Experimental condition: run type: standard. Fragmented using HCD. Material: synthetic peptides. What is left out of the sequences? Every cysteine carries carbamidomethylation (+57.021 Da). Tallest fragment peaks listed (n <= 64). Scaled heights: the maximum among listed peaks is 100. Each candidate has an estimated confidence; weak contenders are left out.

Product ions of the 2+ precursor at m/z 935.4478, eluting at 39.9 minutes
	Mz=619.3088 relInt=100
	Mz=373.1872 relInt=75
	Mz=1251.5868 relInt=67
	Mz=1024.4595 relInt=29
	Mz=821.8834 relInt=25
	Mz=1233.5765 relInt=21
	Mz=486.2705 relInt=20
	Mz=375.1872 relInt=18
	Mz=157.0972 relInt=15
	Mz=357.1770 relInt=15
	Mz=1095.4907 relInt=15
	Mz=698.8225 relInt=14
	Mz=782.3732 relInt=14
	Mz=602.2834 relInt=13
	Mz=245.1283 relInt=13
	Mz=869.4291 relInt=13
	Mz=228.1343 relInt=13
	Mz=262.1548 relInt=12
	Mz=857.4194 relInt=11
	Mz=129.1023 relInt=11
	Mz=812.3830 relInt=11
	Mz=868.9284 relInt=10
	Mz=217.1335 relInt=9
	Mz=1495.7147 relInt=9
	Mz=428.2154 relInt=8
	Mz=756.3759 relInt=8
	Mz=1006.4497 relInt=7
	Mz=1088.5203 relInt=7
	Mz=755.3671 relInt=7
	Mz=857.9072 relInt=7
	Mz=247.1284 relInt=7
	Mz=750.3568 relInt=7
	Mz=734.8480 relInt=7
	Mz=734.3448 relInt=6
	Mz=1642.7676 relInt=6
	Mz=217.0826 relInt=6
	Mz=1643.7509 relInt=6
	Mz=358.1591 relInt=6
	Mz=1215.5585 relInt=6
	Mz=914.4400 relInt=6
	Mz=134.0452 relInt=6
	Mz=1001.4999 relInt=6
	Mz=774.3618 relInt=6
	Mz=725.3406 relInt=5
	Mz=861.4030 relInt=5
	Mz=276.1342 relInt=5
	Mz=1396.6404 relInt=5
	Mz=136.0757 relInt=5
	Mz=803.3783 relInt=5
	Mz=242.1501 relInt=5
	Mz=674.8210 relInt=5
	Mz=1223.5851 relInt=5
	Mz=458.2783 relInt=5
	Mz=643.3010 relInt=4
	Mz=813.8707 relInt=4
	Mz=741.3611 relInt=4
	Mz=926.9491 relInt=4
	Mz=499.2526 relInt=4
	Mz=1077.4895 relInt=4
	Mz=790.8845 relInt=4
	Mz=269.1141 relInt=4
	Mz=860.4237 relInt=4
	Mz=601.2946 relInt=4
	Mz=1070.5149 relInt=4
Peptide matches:
#1 GVAPDSKTTGSSYPFQLD - 0.99
PTMs: none
Calculated monoisotopic mass: 1868.8792 Da
Share of listed intensity explained: 73%
Marked peaks: 129.1023 = a2, 134.0452 = y1, 136.0757 = immonium Y, 157.0972 = b2, 217.1335 = internal PF-CO, 228.1343 = b3, 242.1501 = internal QL, 245.1283 = internal PF, 247.1284 = y2, 276.1342 = internal FQ, 357.1770 = y3-H2O, 358.1591 = y3-NH3, 373.1872 = internal PFQ, 375.1872 = y3, 428.2154 = internal PDSK, 486.2705 = internal PFQL, 601.2946 = y5-H2O, 602.2834 = y5-NH3, 619.3088 = y5, 674.8210 = b14^2, 782.3732 = y6, 803.3783 = b16-H2O^2, 812.3830 = b16^2, 821.8834 = y15^2, 860.4237 = b17-NH3^2, 868.9284 = b17^2, 869.4291 = b17^2 13C, 1001.4999 = b11, 1070.5149 = b12-H2O, 1088.5203 = b12, 1215.5585 = y11, 1223.5851 = a13, 1233.5765 = b13-H2O, 1251.5868 = b13, 1495.7147 = b15, 1642.7676 = y15